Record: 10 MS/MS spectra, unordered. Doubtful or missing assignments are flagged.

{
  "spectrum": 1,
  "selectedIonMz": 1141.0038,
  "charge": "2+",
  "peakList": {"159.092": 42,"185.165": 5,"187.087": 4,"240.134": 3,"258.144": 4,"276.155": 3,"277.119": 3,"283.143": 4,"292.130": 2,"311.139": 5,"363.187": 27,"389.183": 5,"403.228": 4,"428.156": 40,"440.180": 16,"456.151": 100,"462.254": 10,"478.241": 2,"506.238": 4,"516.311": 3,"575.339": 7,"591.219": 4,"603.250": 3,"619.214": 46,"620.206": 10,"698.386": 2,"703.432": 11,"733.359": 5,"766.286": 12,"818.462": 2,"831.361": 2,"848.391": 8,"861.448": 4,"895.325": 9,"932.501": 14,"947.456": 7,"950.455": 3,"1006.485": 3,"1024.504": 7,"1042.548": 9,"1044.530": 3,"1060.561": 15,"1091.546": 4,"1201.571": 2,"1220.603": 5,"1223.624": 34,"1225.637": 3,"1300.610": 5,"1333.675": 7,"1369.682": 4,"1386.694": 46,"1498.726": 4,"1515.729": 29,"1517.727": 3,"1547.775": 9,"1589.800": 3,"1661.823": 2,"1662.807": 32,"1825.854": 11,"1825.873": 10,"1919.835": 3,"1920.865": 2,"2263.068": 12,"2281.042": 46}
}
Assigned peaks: imm W (159.09) | y2-H2O (258.14) | y2 (276.16) | FE internal (277.12) | YF-CO internal (283.14) | YQ internal (292.13) | YF internal (311.14) | y3 (363.19) | a4 (428.16) | YFE internal (440.18) | b4 (456.15) | y4 (462.25) | y5 (575.34) | a5 (591.22) | b5 (619.21) | y6 (703.43) | b6 (766.29) | y7 (818.46) | b7 (895.33) | y8 (932.50) | y15++ (1006.49) | y9-H2O (1042.55) | y9 (1060.56) | y10 (1223.62) | y11 (1386.69) | y12 (1515.73) | y13 (1662.81) | y14 (1825.87)
Possible peptides:
- DN(-nh3)GWYFEYYQNDKLVSEK (0.70)

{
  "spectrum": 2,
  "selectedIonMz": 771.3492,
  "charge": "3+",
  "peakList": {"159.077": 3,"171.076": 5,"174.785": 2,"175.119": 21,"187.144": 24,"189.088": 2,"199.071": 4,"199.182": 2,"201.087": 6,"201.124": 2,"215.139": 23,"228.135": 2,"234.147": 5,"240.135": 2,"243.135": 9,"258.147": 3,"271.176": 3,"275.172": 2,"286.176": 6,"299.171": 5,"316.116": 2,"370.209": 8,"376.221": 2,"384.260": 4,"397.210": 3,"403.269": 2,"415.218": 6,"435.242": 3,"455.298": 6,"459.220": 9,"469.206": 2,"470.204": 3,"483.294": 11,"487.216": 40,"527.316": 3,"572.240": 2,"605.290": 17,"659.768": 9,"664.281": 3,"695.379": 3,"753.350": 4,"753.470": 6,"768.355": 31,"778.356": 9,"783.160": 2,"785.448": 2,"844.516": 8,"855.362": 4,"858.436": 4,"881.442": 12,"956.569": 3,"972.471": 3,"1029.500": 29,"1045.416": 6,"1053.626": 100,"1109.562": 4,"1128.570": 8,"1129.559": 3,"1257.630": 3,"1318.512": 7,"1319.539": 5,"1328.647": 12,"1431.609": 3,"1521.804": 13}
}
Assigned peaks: a2 (201.12) | y2-NH3 (258.15) | y2 (275.17) | y3 (376.22) | y6 (605.29) | b12++ (659.77) | y7 (768.36) | b8-H2O (855.36) | y8 (881.44) | b9 (1045.42) | y10 (1109.56) | b12 (1318.51) | b13 (1431.61)
Possible peptides:
- LDHSEGSFD(cam)SADLIYGGDTQK (0.20)
- LDHSE(cam)GSFDSADLIYGGDTQK (0.05)
- LD(cam)HSEGSFDSADLIYGGDTQK (0.05)
The peaks do not settle the modification site.

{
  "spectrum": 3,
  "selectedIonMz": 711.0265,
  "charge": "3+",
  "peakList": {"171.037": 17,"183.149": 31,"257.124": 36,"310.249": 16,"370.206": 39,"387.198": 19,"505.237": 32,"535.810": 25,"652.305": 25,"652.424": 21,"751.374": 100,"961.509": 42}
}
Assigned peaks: b3 (257.12) | b4 (370.21) | y4 (505.24) | y5 (652.31) | y6 (751.37) | y8 (961.51)
Possible peptides:
- GAQLVADGLETDPIVFTS(fo)NR (0.20)
- GAQLVADGLETDPIVFT(fo)SNR (0.20)
The peaks do not settle the modification site.

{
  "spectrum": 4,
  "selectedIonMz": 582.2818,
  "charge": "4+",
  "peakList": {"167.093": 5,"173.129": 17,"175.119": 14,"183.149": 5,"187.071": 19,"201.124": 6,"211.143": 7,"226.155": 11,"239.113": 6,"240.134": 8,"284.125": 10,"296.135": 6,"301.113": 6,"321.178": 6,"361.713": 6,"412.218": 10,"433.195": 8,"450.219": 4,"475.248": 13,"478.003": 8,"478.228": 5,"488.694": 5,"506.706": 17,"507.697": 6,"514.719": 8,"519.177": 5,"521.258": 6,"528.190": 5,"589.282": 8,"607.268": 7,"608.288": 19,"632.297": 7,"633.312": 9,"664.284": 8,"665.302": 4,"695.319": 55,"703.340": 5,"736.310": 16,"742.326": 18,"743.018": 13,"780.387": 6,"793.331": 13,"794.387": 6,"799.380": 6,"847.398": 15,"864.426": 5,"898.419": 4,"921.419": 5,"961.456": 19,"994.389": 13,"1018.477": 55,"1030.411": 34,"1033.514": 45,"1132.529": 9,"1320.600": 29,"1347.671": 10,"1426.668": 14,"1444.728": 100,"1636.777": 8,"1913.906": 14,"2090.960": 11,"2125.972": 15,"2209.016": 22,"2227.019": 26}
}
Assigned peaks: a2 (173.13) | y1 (175.12) | b2 (201.12) | b3-H2O (240.13) | TGH internal (296.14) | PKE(cam) internal (412.22) | TGHH internal (433.20) | y4 (478.23) | y5 (607.27) | y10-H2O++ (608.29) | b6 (633.31) | b13++ (703.34) | y12++ (742.33) | y19+++ (743.02) | y6 (793.33) | y14++ (847.40) | y7 (921.42) | y8 (1018.48) | y9 (1132.53) | y11 (1320.60) | y16-H2O (1913.91) | y18 (2125.97) | y19-H2O (2209.02) | y19 (2227.02)
Possible peptides:
- VTGHHTPLYSTNPKE(cam)ESTDR (0.35)
- VTGHHTPLYSTNPK(cam)EESTDR (0.20)
- VTGHHTPLYSTNPKEE(cam)STDR (0.15)
The peaks do not settle the modification site.

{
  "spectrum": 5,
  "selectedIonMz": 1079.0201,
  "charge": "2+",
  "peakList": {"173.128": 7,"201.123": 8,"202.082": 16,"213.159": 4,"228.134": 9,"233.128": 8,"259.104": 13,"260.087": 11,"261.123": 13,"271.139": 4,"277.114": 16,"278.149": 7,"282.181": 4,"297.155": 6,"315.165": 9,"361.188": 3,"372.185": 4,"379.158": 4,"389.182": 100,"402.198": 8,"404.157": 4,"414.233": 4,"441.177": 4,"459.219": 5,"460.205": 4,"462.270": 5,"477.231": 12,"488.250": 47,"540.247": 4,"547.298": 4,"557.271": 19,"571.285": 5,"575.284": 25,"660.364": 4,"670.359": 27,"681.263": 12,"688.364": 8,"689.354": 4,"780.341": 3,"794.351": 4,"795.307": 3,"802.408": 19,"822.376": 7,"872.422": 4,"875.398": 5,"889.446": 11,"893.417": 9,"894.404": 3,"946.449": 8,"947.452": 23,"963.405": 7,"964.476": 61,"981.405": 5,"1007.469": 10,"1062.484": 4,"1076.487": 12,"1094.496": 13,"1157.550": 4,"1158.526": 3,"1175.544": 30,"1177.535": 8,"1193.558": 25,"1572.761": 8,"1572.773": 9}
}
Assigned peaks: b4 (372.19) | y17++ (893.42) | y11 (1157.55) | b12 (1158.53)
Possible peptides:
- GKGEENAINSASHGAGRQMSR (0.25)

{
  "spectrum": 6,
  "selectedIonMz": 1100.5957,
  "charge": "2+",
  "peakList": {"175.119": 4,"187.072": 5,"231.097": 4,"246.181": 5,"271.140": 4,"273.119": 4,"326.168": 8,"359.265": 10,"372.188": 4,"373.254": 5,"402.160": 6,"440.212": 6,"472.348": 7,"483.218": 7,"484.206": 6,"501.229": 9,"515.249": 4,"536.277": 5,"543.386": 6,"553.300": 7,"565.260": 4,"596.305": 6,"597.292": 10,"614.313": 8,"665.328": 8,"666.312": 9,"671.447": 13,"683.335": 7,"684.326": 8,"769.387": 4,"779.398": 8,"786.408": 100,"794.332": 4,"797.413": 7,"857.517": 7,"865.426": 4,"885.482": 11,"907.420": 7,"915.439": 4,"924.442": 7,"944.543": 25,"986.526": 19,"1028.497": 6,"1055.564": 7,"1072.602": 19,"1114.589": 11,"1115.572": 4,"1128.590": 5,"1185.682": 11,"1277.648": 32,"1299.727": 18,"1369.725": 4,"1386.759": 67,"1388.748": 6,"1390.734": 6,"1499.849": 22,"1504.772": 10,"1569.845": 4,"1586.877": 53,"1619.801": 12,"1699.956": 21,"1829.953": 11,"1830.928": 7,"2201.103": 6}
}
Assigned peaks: AD internal (187.07) | TE internal (231.10) | y2 (246.18) | b3 (271.14) | GNT internal (273.12) | y3 (359.27) | b4 (372.19) | GNTE internal (402.16) | y4 (472.35) | b5-H2O (483.22) | b5-NH3 (484.21) | b5 (501.23) | y5 (543.39) | b6-H2O (596.31) | b6-NH3 (597.29) | b6 (614.31) | y6 (671.45) | b7-H2O (683.34) | b7-NH3 (684.33) | b8-NH3 (797.41) | y8 (857.52) | y9 (944.54) | y10-NH3 (1055.56) | y10 (1072.60) | b11 (1128.59) | y11 (1185.68) | y12 (1299.73) | y13-NH3 (1369.73) | y13 (1386.76) | y14 (1499.85) | y15-NH3 (1569.85) | y15 (1586.88) | y16 (1699.96)
Possible peptides:
- VGNTELSISNLQSADQALLVK (0.75)

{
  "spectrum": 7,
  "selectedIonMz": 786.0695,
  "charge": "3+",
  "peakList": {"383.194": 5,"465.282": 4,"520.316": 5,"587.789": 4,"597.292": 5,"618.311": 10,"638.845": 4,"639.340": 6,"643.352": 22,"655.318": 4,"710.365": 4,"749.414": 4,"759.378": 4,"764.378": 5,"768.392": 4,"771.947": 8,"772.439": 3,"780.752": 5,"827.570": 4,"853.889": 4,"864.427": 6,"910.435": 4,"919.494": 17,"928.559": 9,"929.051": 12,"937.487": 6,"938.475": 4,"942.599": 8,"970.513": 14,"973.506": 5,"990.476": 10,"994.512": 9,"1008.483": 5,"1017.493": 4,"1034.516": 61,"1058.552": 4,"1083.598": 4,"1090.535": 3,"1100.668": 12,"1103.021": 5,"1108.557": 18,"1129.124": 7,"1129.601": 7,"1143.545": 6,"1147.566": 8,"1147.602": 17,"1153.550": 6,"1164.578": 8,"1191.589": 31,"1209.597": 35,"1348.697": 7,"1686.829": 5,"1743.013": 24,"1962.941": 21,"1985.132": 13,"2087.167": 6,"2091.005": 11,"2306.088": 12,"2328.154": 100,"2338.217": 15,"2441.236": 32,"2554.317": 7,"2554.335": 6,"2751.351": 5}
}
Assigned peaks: b4 (465.28) | y4 (520.32) | y12++ (710.37) | b15-NH3++ (853.89) | b16-NH3++ (910.44) | y7 (919.49) | b8 (937.49) | b9 (994.51) | y8-NH3 (1017.49) | y8 (1034.52) | y9-CH4SO (1083.60) | b10-H2O (1090.54) | b10 (1108.56) | y9-H2O (1129.60) | y9 (1147.60) | b11-H2O (1191.59) | b11 (1209.60)
Possible peptides:
- IITHPNFNGNTLDND(cam)IM(ox)LIK (0.35)

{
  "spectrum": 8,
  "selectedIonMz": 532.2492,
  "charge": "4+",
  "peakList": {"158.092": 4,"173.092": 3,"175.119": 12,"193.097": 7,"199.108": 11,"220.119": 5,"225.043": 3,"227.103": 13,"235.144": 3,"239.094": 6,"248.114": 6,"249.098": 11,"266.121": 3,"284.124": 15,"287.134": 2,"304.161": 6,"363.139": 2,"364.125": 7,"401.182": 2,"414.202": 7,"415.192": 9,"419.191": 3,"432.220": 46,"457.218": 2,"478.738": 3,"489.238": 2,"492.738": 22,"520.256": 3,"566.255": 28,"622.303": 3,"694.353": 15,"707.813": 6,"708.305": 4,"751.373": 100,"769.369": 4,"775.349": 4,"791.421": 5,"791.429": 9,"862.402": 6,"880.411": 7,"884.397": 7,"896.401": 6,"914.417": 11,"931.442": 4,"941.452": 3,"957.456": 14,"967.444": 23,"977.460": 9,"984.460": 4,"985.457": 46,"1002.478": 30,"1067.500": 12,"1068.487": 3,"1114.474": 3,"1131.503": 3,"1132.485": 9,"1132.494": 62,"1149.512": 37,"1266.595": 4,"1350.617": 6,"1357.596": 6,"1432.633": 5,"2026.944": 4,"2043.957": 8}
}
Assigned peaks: y1-NH3 (158.09) | y1 (175.12) | PE-CO internal (199.11) | PE internal (227.10) | b2-H2O (248.11) | b2-NH3 (249.10) | b2 (266.12) | PEG internal (284.12) | y2-NH3 (287.13) | y2 (304.16) | b3-H2O (363.14) | b3-NH3 (364.13) | y3-NH3 (415.19) | y3 (432.22) | y8++ (489.24) | b9-H2O++ (566.26) | y5 (694.35) | b12-H2O++ (707.81) | b12-NH3++ (708.31) | y6 (751.37) | y7-H2O (862.40) | y7 (880.41) | y8 (977.46) | b9-H2O (1131.50) | b9-NH3 (1132.49) | b9 (1149.51) | b11-H2O (1357.60) | b12 (1432.63)
Possible peptides:
- QHDFFK(cam)SAMPEGYVQER (0.60)
- QHDFFKSAM(cam)PEGYVQER (0.05)
The peaks do not settle the modification site.

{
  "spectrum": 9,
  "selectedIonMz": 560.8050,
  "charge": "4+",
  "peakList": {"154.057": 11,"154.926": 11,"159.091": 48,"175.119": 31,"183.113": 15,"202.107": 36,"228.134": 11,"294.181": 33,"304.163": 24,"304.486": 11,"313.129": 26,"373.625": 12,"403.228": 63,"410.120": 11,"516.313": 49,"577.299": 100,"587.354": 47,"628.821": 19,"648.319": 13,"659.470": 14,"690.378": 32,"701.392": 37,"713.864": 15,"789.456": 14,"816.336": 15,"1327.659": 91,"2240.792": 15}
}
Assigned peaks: y1 (175.12) | b2 (228.13) | y5++ (294.18) | y2 (304.16) | y3 (403.23) | y4 (516.31) | y5 (587.35) | b11++ (628.82) | y6 (701.39) | b13++ (713.86) | b12 (1327.66)
Possible peptides:
- INDKLSQDRAN(deam)AVLNALVER (0.70)
- INDKLSQ(deam)DRANAVLNALVER (0.20)
The peaks do not settle the modification site.

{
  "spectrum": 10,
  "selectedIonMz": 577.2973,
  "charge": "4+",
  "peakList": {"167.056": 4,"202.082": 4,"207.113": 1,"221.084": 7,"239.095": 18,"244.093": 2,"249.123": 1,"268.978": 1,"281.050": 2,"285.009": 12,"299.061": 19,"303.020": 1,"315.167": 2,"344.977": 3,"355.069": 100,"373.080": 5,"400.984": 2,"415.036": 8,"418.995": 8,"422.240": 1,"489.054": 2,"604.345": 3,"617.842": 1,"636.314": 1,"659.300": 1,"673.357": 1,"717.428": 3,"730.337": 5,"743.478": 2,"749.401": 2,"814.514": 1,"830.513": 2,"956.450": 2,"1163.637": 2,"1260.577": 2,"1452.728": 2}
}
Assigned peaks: y12++ (617.84) | b7 (659.30) | y13-NH3++ (673.36) | b8 (730.34) | y7 (743.48) | y8 (814.51) | y11 (1163.64)
Possible peptides:
- KGTN(deam)AEGAVDQASFDAGIANIKK (0.80)

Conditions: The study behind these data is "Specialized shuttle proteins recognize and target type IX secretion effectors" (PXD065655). Source species: Flavobacterium johnsoniae. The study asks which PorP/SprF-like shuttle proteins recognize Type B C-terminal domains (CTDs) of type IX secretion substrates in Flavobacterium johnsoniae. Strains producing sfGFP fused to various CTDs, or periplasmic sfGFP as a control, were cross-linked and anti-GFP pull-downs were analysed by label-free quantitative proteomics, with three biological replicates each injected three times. Proteolysis: trypsin. Acquisition instrument: Q Exactive Plus. Where isotope peaks gave a fragment's charge, it was converted to its singly charged m/z.